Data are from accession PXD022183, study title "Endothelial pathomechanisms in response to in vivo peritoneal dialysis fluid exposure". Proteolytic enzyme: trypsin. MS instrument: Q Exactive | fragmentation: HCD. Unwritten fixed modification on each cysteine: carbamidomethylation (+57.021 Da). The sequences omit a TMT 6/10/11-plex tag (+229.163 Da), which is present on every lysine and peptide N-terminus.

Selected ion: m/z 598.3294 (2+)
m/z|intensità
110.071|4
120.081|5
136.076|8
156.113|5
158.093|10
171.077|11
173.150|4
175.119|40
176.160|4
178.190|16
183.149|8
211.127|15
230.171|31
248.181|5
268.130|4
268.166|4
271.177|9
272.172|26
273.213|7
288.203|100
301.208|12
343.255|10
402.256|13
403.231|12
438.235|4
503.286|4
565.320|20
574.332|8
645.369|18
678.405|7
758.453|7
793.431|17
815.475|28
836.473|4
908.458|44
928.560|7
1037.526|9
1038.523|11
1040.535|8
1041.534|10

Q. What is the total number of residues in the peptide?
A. A total of 8 residues.

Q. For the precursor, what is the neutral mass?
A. Evaluating 2 × (m/z − 1.00728) gives 1194.644 Da.

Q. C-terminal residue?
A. Arginine, written R.

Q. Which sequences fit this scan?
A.
* ATYLDDLR 99%

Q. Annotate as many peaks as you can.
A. 175.119: y1, 288.203: y2, 403.231: y3, 301.208: b1, 402.256: b2, 565.320: b3, 678.405: b4, 793.431: b5, 908.458: b6, 158.093: y1-NH3, 271.177: y2-NH3, 273.213: a1, 136.076: imm. Y, 230.171: cleaved tag